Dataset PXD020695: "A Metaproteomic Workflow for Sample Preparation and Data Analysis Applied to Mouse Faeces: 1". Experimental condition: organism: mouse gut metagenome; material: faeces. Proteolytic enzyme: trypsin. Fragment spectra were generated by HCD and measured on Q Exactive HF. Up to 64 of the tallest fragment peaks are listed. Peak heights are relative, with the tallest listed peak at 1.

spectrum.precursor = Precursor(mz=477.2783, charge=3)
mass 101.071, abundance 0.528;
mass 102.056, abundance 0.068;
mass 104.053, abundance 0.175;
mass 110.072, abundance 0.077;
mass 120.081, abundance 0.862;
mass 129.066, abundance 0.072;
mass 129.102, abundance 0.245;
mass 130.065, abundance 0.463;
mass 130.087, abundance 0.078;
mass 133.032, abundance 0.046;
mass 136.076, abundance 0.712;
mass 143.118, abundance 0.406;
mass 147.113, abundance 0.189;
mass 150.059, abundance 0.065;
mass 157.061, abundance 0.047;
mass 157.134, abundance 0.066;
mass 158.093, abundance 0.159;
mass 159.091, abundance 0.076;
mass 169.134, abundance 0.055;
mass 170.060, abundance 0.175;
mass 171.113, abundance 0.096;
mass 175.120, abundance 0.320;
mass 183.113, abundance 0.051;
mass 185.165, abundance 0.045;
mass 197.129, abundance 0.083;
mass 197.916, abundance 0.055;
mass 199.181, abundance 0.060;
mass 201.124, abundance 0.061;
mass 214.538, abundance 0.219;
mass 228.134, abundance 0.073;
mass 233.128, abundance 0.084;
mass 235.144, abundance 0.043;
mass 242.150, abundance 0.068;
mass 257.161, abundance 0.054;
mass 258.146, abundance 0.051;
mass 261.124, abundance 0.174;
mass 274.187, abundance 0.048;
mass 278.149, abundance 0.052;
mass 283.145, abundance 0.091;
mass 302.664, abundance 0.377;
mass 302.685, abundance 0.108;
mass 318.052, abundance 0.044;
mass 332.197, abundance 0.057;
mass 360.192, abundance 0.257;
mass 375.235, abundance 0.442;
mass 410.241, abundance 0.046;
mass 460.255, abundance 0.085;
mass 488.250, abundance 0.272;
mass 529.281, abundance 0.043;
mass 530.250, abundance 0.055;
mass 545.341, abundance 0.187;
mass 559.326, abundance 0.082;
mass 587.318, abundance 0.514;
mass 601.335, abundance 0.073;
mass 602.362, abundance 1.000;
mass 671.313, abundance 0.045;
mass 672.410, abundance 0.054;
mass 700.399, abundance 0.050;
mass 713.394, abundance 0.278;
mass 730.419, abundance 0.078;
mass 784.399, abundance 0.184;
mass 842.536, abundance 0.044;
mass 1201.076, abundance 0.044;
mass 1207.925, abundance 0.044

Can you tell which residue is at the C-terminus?
Arginine [R].

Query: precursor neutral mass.
Computed: 1428.813 Da. Method: (m/z − 1.00728) × 3.

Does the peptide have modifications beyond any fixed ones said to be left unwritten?
None.

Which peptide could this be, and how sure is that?
#1 VPYVGALQGGLTVR, 0.99

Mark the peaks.
ion	m/z
y6	602.36
imm Y	136.08
imm Q	101.07
b6	587.32
y3	375.24
y1	175.12
y7-NH3	713.39
int(PYVGA)	488.25
b3	360.19
y5	545.34
y1-NH3	158.09
b2	197.13
a6	559.33
y7	730.42
int(PYVGAL)	601.34
int(VGA)	228.13
int(GAL)	242.15
a3	332.20
a2	169.13
y2-NH3	257.16
a7	672.41
b7	700.40
y2	274.19

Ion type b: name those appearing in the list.
b2, b3, b6 and b7.

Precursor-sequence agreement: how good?
The calculated m/z comes out at 477.2769, for an error of +2.9 ppm.

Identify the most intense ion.
The ion at m/z 602.362 is y6, corresponding to the last 6 residues (GGLTVR), charge 1+.